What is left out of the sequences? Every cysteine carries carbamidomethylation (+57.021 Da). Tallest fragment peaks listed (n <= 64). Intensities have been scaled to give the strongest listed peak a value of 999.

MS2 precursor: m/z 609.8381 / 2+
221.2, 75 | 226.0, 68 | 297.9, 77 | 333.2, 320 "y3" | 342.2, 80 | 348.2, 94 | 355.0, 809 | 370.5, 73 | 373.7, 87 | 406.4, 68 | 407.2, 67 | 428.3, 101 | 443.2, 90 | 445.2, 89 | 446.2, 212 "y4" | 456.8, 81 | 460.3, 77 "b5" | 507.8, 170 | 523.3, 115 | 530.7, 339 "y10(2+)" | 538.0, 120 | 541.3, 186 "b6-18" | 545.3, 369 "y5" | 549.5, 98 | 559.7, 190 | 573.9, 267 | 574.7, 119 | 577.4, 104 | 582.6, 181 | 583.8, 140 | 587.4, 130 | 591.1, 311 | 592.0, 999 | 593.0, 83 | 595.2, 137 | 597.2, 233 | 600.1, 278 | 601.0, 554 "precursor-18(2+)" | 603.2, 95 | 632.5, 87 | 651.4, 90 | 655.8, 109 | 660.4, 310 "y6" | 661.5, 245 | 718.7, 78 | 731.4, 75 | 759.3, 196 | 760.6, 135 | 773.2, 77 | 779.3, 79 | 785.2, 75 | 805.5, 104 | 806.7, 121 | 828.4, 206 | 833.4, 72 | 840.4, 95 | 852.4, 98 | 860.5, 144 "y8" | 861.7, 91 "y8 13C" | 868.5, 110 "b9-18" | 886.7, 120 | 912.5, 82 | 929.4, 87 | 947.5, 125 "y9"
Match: ASLSTVDVLSAR
Estimated confidence: high
Modifications: none | Theoretical neutral mass: 1217.6616 Da | Cleavages seen: 8 of 11 | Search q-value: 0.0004 | Protein match: H(+)-exporting diphosphatase (KP509_28G011100, A0A8T2RB99) | Residues: 555-566 | Organism: Ceratopteris richardii

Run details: Biological source: Ceratopteris richardii. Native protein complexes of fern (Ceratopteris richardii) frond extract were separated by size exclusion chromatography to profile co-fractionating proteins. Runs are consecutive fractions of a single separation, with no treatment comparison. Peptides were produced with trypsin as the protease. Note that the instrument was Orbitrap Fusion. Fragment masses are of low resolution, good to about 0.5 m/z.